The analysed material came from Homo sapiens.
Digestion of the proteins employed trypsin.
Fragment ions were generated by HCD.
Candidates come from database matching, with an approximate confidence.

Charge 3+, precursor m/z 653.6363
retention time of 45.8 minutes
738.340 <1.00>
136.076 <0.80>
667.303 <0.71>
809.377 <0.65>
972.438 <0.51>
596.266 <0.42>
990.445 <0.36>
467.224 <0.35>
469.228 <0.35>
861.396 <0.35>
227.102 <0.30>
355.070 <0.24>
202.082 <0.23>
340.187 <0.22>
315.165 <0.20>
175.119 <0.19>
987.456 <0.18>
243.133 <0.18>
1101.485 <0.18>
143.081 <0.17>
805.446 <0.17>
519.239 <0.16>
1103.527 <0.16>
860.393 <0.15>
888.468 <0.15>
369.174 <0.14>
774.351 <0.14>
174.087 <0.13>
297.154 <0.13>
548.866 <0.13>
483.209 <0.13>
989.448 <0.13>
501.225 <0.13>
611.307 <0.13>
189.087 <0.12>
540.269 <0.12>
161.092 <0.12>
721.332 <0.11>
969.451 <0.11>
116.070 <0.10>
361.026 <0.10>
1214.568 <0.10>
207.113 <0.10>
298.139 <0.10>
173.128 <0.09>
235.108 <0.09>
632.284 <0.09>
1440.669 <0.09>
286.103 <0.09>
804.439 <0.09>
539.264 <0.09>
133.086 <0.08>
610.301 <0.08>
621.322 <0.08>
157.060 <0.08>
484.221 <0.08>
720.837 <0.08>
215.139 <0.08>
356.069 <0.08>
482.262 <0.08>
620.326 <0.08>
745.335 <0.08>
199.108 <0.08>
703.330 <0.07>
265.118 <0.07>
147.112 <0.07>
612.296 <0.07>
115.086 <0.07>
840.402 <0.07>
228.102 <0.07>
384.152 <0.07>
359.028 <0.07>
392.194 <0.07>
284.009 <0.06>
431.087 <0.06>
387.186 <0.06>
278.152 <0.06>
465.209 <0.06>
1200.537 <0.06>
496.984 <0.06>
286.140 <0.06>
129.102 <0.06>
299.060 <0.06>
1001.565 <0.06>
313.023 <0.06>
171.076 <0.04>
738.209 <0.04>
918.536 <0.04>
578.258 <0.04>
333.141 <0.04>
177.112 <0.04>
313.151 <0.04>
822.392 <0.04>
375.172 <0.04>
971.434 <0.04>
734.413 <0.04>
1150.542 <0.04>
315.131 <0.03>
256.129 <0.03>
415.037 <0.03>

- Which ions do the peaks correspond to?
  y1 +R (175.12) | y3 +YE (467.22) | y4 +E (596.27) | y5 +A (667.30) | y6 +A (738.34) | y7 +A (809.38) | y8 +Y (972.44) | y9 +E (1101.49) | y10 +L (1214.57) | y12 +PE (1440.67) | y12(2+) (720.84) | b2 +ST (189.09) | b4 +GS (333.14) | b6 +SV (519.24) | b8 +PE (745.34) | b10 +LE (987.46) | y4-H2O (578.26) | b2-H2O (171.08) | b4-H2O (315.13) | b6-H2O (501.23) | b9-H2O (840.40) | b10-H2O (969.45) | a2 (161.09) | int AA-CO (115.09) | int AA (143.08) | int PE-CO (199.11) | int YA-CO (207.11) | int EL-CO (215.14) | int PE (227.10) | int YA (235.11) | int EL (243.13) | int PEL (340.19) | int PELE (469.23) | int PELEYA (703.33) | immonium Y (136.08) | y12(2+) iso1 (721.33)

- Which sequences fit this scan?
  STGSSVPELEYAAAEYER
Confidence in the match: 0.99

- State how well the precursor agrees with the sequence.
  Theoretical m/z 653.6374; mass error -1.8 ppm.

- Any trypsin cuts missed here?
  None were missed.